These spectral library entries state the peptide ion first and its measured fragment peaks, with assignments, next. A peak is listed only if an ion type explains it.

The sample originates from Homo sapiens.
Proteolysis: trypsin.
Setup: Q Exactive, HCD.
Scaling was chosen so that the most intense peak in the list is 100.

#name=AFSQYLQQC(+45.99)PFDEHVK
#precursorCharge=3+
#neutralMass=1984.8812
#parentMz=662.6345
#,m/e,Abundance,Ion
1,147.113,8,y1
2,191.118,100,a2
3,219.113,38,b2
4,246.181,5,y2
5,360.155,22,int. PFD
6,366.176,6,int. EHV
7,370.210,6,int. LQQ
8,379.160,36,int. SQY
9,382.135,20,int. DEH
10,383.239,27,y3
11,405.216,12,int. QYL
12,436.217,12,y7++
13,489.197,12,int. PFDE
14,512.284,37,y4
15,597.263,7,b5
16,627.310,22,y5
17,692.343,8,b6-H2O
18,725.325,38,int. PFDEHV
19,774.387,18,y6
20,871.430,85,y7
21,1020.438,29,y8
22,1131.471,21,y9-NH3
Chance of being right: 0.99

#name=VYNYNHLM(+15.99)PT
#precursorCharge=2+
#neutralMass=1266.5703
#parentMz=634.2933
#,m/e,Abundance,Ion
1,110.072,16,immonium H
2,136.076,100,immonium Y
3,217.118,62,y2
4,235.144,46,a2
5,245.096,7,int. M(+15.99)P
6,250.118,3,int. YN-CO
7,251.150,5,int. HL
8,252.109,7,int. NH
9,263.139,9,b2
10,278.115,10,int. YN
11,300.155,2,y3-CH4SO
12,365.193,2,int. NHL
13,392.157,2,int. NYN
14,415.173,2,int. YNH
15,512.230,2,int. NHLM(+15.99)
16,529.214,8,int. NYNH
17,614.302,8,y5
18,763.349,5,a6
19,791.346,7,b6
20,904.428,7,b7
21,1005.454,2,y8
Chance of being right: 0.95